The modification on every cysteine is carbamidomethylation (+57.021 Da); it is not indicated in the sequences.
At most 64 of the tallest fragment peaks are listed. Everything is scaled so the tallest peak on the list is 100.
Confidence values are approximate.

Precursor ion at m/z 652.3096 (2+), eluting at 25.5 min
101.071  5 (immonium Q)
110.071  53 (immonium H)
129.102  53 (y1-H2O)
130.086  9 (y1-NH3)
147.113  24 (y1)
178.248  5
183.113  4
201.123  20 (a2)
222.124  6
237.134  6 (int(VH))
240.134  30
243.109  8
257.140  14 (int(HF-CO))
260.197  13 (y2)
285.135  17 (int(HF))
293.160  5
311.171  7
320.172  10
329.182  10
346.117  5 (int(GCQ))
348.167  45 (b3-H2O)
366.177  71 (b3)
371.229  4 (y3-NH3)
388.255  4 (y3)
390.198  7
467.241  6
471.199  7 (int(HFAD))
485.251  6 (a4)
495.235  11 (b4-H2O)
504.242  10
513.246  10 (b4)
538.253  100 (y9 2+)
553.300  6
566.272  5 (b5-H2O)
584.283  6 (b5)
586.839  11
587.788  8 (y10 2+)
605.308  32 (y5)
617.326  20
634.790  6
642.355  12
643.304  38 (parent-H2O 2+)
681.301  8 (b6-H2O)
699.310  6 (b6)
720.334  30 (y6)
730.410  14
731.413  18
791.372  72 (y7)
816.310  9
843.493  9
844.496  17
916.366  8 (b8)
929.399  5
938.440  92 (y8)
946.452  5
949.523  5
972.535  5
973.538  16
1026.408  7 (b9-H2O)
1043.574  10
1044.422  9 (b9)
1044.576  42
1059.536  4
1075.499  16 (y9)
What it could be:
#1 EVHFADGCQLK (confidence 99%)
Mods: only the fixed ones; Formula: C56H86N16O18S; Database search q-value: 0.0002
Probably mixed in: EKAELILNGGEK (2+), giving 329.182 b3, 390.198 y4, 504.242 y5, 617.326 y6, 730.410 y7, 843.493 y8, 972.535 y9, 1043.574 y10

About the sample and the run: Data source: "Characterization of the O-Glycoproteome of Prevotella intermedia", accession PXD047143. Derived from Prevotella intermedia ATCC 25611 = DSM 20706. Experimental condition: strain: ATCC 25611. The peptides come from proteins digested with trypsin. Mass spectrometer: Orbitrap Fusion Lumos. Fragmentation method: HCD.